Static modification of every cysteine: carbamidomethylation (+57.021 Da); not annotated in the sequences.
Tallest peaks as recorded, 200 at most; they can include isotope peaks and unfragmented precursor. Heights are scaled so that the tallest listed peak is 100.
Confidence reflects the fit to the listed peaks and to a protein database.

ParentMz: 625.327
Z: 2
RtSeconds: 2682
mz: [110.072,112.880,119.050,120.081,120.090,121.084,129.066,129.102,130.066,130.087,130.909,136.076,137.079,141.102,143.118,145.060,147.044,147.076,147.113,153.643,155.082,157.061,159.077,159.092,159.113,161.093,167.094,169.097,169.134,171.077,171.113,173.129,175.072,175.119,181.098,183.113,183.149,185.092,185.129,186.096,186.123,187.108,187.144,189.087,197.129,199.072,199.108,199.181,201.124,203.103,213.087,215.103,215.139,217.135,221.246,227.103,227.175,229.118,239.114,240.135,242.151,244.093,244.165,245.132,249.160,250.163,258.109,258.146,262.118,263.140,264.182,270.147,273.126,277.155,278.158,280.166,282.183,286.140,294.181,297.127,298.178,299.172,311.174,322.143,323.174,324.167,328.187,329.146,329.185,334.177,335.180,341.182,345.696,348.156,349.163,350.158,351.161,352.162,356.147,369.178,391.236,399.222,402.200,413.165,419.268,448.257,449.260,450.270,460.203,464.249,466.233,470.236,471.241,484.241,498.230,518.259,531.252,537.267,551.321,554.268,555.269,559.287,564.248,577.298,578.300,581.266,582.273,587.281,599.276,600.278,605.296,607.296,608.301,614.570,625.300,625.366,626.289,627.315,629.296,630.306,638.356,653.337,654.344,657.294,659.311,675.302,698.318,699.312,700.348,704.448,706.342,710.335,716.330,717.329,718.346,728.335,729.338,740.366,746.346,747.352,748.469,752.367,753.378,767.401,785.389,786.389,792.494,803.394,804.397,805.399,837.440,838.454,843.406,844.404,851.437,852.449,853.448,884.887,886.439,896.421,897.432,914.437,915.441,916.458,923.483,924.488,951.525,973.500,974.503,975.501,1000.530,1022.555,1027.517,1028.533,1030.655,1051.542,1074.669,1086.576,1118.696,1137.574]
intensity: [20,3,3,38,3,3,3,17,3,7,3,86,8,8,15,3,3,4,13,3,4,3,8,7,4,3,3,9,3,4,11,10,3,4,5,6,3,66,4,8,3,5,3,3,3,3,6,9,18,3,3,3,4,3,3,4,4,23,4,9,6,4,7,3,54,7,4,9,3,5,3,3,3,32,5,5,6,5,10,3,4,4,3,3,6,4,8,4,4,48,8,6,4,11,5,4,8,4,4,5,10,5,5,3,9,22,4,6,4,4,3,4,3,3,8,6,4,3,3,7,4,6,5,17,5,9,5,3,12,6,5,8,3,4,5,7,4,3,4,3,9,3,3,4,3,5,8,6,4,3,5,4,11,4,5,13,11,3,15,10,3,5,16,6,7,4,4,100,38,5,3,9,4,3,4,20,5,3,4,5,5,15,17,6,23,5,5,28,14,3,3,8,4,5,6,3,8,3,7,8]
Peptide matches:
#1 YLGIPEEGPFK (prob. 0.99)
Mods: none
Molecular formula: C60H88N12O17
Monoisotopic mass: 1248.6390 Da
Share of listed intensity explained: 40%
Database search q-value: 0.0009
Protein match: Adenosylhomocysteinase (SAH1, P39954)
Position in protein: 433-443
Organism: Saccharomyces cerevisiae
Cleavage: one end was not made by the enzyme
Annotated peaks: y(7) (803.394) | immonium Y (136.076) | a(2) (249.160) | b(3) (334.177) | immonium F (120.081) | y(7) 13C (804.397) | b(2) (277.155) | y(9) (973.500) | y(4) (448.257) | y(1)-H2O (129.102) | y(5) (577.298) | internal LG-CO (143.118) | y(9) 13C (974.503) | y(1) (147.113) | internal LG (171.113) | y(3) (391.236) | y(2) (294.181) | b(3) 13C (335.180) | immonium Y 13C (137.079) | y(7)-H2O (785.389) | y(1)-NH3 (130.087) | a(2) 13C (250.163) | y(5)-H2O (559.287) | internal PE-CO (199.108) | b(2) 13C (278.158) | y(5) 13C (578.300) | y(7) 13C2 (805.399) | y(6) (706.342) | y(7)^2+ (402.200) | y(4) 13C (449.260) | internal PEE (356.147) | internal GP (155.082) | y(7)-H2O 13C (786.389) | internal PE (227.103) | immonium F 13C (121.084) | y(10) (1086.576) | y(9) 13C2 (975.501) | internal PEEG (413.165)

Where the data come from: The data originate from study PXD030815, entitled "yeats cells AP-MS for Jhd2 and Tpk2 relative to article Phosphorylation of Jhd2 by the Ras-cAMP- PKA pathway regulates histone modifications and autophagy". The sample was obtained from Saccharomyces cerevisiae. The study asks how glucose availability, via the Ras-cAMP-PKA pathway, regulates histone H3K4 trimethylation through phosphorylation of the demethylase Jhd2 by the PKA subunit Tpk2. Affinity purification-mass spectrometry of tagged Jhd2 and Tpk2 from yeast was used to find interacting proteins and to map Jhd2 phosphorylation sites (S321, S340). Sample conditions: material: affinity-purified protein complexes from cell lysate; medium: YPD rich medium; time: grown to OD600 1.0; extract: anti-FLAG or IgG bead affinity purification, on-bead trypsin digest. Protease for the digest: trypsin. Measured on Q Exactive HF (HCD).